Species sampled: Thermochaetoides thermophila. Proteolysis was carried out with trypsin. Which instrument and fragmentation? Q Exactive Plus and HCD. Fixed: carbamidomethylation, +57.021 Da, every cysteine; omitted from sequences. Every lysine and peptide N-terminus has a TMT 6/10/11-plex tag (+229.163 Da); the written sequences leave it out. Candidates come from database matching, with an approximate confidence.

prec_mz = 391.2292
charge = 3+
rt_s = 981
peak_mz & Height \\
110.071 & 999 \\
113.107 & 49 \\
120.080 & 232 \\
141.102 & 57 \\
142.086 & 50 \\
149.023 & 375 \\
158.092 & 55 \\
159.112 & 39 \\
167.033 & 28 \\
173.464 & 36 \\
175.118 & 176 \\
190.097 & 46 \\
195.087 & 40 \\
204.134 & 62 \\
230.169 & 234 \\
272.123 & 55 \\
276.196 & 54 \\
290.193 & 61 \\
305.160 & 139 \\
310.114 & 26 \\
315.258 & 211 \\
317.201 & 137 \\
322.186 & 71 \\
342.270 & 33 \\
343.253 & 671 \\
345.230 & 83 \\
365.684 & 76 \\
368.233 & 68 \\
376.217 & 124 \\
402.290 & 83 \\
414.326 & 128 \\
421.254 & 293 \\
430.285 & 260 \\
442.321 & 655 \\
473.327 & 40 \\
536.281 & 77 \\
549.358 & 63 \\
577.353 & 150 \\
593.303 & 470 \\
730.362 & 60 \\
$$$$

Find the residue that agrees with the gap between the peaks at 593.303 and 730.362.
The difference is 137.059, which corresponds to histidine (H), residue mass 137.059.

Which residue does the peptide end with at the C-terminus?
Arginine, written R.

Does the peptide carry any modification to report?
Modifications to report: none.

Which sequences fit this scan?
1. LVHGDVFR	0.99

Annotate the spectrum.
110.071: Imm-H; 343.253: b1; 442.321: b2; 593.303: y5; 421.254: y3; 230.169: tag ion; 120.080: Imm-F; 315.258: a1; 175.118: y1; 305.160: y2-NH3; 414.326: a2; 376.217: b5(2+); 536.281: y4; 365.684: y6(2+); 322.186: y2; 290.193: b3(2+); 730.362: y6; 158.092: y1-NH3; 272.123: int. GDV; 195.087: int. HG; 310.114: int. HGD